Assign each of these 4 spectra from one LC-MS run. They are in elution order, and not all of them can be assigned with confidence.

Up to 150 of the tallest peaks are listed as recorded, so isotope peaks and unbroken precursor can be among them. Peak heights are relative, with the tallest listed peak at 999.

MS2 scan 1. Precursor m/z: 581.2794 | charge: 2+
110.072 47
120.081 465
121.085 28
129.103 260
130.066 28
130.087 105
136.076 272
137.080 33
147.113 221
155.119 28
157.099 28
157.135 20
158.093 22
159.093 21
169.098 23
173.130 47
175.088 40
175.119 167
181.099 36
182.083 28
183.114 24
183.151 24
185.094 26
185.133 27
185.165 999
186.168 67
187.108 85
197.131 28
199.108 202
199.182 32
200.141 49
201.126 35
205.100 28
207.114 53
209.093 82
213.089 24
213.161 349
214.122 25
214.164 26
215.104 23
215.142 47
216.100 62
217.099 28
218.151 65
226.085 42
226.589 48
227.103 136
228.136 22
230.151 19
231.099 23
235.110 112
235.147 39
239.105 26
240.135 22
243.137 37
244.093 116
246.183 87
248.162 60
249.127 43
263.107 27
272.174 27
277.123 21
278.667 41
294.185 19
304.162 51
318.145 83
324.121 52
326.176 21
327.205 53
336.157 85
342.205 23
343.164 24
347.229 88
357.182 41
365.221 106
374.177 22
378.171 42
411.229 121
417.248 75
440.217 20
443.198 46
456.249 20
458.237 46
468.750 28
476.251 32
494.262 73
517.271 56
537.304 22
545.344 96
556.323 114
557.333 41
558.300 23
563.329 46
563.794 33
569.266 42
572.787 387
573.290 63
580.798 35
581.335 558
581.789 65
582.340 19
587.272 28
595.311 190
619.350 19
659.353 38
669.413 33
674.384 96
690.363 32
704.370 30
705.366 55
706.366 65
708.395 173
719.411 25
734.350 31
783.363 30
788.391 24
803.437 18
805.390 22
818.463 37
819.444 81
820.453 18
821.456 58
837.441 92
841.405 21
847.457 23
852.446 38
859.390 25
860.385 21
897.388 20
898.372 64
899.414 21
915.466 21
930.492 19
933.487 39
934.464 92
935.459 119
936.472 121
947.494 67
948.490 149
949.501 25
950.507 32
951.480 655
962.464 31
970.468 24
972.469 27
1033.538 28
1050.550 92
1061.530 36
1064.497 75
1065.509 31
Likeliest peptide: PEFETFYTK [60%]
Ions assigned:
120.081	imm F
121.085	imm F isotope
129.103	y1-H2O+
130.087	y1-NH3+
136.076	imm Y
137.080	imm Y isotope
147.113	y1+
199.108	a2+
209.093	b2-H2O+
227.103	b2+
230.151	y2-H2O+
248.162	y2+
374.177	b3+
411.229	y3+
558.300	y4+
788.391	y6+
935.459	y7+
1064.497	y8+
1065.509	y8+ isotope

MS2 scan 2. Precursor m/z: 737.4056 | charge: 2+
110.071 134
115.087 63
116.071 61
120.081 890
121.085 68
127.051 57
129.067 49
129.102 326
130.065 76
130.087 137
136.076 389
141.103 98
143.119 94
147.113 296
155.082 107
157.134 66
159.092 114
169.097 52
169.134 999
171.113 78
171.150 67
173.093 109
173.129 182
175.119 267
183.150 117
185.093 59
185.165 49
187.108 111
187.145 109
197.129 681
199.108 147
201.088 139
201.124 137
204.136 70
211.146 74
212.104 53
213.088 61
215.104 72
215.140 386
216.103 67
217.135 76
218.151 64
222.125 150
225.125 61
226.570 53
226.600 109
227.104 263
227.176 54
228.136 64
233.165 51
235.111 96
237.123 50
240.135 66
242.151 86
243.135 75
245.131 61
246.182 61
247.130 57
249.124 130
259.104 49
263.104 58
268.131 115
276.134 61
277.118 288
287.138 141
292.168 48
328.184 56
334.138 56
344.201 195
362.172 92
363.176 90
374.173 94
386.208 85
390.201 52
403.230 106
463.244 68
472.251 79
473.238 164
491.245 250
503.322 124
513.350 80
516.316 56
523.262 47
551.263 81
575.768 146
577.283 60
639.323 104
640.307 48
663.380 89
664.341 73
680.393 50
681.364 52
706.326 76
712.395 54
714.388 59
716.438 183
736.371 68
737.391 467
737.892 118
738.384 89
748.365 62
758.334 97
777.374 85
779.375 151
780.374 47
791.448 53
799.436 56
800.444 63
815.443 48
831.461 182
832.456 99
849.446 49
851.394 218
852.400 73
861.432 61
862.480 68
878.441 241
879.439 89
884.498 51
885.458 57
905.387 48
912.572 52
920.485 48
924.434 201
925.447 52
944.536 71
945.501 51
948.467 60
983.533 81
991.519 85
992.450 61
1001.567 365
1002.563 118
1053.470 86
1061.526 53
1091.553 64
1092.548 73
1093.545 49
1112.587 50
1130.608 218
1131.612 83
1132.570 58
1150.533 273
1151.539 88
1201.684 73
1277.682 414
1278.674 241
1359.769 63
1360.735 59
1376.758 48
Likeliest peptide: PVFEGLDGGVGSLVK [99%]
Chemical formula: C67H108N16O21
Theoretical neutral mass: 1472.7875 Da
Bonds covered: 10 of 14
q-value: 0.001
Residues whose order the peaks leave open: G8-V10, G11-L13
Ions assigned:
120.081	imm F
121.085	imm F isotope
129.102	y1-H2O+
130.087	y1-NH3+
147.113	y1+
169.134	a2+
197.129	b2+
246.182	y2+
344.201	b3+
473.238	b4+
503.322	y5+
716.438	y8+
831.461	y9+
944.536	y10+
1001.567	y11+
1002.563	y11+ isotope
1112.587	y12-H2O+
1130.608	y12+
1131.612	y12+ isotope
1277.682	y13+
1278.674	y13+ isotope
1376.758	y14+

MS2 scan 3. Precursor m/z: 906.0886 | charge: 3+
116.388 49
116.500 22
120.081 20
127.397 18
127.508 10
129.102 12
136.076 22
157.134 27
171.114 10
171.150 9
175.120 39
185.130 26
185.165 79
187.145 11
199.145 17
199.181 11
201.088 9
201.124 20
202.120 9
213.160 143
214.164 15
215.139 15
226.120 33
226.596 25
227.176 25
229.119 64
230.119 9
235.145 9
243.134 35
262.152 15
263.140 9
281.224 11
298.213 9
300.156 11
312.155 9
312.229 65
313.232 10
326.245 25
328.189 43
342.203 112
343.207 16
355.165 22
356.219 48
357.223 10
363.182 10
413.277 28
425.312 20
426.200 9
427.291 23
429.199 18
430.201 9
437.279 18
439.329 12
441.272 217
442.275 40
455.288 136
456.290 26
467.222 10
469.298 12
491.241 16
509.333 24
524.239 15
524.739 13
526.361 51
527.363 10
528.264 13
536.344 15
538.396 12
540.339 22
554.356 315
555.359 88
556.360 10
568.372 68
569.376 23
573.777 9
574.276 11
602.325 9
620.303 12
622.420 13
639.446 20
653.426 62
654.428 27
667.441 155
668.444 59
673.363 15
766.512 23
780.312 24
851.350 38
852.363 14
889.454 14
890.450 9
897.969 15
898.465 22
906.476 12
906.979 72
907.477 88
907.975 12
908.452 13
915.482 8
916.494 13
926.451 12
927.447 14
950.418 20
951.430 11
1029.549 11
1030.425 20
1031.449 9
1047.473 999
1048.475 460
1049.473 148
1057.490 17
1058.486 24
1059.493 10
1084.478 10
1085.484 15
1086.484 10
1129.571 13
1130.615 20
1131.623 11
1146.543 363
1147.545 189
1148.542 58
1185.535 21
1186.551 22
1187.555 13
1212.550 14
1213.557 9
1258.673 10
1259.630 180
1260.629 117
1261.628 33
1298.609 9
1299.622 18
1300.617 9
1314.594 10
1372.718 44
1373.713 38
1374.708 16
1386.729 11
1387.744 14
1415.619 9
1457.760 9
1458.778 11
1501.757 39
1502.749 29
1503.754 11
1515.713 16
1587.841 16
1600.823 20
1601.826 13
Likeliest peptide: VAEEVIFGDENVTTGASNDFMQ(deam)VSR [25%] / VAEEVIFGDENVTTGASN(deam)DFMQVSR [20%]
The doubt is over which residue is modified.
Ions assigned under the best match:
120.081	imm F
171.114	b2+
175.120	y1+
262.152	y2+
300.156	b3+
343.207	y3-H2O+
429.199	b4+
430.201	b4+ isotope
528.264	b5+
1084.478	y9+

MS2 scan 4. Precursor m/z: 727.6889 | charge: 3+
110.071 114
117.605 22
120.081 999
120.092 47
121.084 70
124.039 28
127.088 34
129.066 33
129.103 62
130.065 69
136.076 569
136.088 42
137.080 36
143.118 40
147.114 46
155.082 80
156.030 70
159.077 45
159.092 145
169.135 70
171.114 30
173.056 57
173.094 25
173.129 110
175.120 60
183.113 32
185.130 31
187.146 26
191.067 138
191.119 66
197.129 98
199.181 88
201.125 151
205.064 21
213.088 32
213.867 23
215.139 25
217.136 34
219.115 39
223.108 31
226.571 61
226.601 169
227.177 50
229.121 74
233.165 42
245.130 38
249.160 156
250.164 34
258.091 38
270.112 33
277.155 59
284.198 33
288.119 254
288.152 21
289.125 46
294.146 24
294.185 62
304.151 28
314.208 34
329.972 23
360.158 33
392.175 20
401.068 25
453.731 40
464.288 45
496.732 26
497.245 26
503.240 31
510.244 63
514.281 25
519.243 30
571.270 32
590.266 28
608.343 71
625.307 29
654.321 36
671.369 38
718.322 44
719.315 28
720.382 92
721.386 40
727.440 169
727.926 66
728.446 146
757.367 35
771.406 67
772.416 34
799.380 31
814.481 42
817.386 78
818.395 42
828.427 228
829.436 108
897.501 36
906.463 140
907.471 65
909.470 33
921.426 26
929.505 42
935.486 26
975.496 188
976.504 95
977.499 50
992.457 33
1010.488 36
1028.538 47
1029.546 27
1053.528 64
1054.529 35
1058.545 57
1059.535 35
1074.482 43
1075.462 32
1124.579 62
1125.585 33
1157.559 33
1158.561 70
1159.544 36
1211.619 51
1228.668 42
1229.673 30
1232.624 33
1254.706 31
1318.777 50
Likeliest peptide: FAGDAAGGAVMGSIFGYGSGLFK as its M+1 isotope [99%]
Chemical formula: C100H146N24O29S
Theoretical neutral mass: 2179.0408 Da
Bonds covered: 12 of 22
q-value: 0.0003
Residues whose order the peaks leave open: F1-A2, G3-G7, G8-A9, G12-I14, G18-S19, G20-L21
Ions assigned:
120.081	imm F
121.084	imm F isotope
129.103	y1-H2O+
136.076	imm Y
137.080	imm Y isotope
147.114	y1+
191.119	a2+
219.115	b2+
277.155	y2-NH3+
294.185	y2+
464.288	y4+
590.266	b7+
608.343	y6+
718.322	b9+
771.406	y7+
772.416	y7+ isotope
799.380	b10-H2O+
817.386	b10+
818.395	b10+ isotope
828.427	y8+
829.436	y8+ isotope
975.496	y9+
976.504	y9+ isotope
977.499	y9+ 2nd isotope
1074.482	b13-H2O+
1232.624	y12+

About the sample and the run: This sample is of Arabidopsis thaliana origin. Sample details: strain: Col-0; genotype: wild type; treatment: 15N metabolic labelling. Protein digestion was performed with trypsin. Instrument: Orbitrap Exploris 240 (fragmentation by HCD).